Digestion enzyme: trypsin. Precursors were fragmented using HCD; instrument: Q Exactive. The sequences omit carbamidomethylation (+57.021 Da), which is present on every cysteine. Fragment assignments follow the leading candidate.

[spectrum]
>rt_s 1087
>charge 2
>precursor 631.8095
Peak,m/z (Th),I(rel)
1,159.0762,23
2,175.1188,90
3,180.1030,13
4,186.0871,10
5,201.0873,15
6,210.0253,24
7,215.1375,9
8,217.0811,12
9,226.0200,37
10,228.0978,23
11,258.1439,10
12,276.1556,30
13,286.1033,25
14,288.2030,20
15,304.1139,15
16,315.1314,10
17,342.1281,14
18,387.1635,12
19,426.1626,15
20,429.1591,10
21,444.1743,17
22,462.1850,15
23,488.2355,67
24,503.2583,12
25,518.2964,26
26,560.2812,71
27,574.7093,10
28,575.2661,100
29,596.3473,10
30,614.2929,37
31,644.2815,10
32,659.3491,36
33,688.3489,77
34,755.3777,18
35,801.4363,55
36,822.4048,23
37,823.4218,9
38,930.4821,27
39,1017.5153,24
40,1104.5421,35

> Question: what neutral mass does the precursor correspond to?
1261.604 Da, from (m/z − 1.00728) × 2.

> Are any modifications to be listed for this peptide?
No modifications to list.

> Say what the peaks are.
y2 276.1556; y4 488.2355; y7 801.4363; y8 930.4821; y9 1017.5153; y10 1104.5421; b2 159.0762; b5 462.1850; b6 575.2661; b7 688.3489; y2-H2O 258.1439; b3-H2O 228.0978; b4-H2O 315.1314; b5-H2O 444.1743; internal-SE 217.0811; internal-SSE-H2O 286.1033; internal-SSE 304.1139; internal-PDE 342.1281; internal-SPDE 429.1591

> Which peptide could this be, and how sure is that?
ASSSEIISPDEK
Estimated confidence: very strong

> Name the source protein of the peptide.
Probable LRR receptor-like serine/threonine-protein kinase At4g20940 isoform X1 (LOC104247322, A0A1U7YQU7, Nicotiana sylvestris), residues 707 to 718; the same sequence is also encoded elsewhere (other genes: 2).

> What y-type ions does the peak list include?
y2, y4, y7, y8, y9 and y10.

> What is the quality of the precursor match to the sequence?
Referenced to the computed m/z of 631.8092, the error is +0.5 ppm.